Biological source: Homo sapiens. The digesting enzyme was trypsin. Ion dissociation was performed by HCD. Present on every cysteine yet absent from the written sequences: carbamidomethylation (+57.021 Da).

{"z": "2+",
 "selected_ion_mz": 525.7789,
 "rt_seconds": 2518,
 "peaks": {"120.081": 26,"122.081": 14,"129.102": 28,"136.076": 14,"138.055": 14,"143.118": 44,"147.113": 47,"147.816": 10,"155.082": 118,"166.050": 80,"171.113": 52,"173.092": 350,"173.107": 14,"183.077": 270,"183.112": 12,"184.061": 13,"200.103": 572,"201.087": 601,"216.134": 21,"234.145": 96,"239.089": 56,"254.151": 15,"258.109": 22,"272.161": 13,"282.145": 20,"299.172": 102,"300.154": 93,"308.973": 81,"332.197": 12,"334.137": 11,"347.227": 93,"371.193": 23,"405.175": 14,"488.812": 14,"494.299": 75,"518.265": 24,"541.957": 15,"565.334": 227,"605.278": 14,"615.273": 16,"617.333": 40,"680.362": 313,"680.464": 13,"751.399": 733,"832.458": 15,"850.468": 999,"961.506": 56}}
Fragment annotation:
147.113	y1 +K
234.145	y2 +S
347.227	y3 +L
494.299	y4 +F
565.334	y5 +A
680.362	y6 +D
751.399	y7 +A
850.468	y8 +V
201.087	b2 +AQ(deam)
300.154	b3 +V
371.193	b4 +A
129.102	y1-H2O
216.134	y2-H2O
832.458	y8-H2O
961.506	y9-H2O
183.077	b2-H2O
184.061	b2-NH3
282.145	b3-H2O
173.092	a2
272.161	a3
143.118	int. VA-CO
171.113	int. VA
258.109	int. ADA
332.197	int. AFL
334.137	int. DAF
405.175	int. ADAF
120.081	imm. F
Leading candidate: AQ(deam)VADAFLSK, probability 95%
Formula: C47H75N11O16; Precursor error: +3.7 ppm; Bond coverage: 8 of 9; Measured neutral mass: 1049.543 Da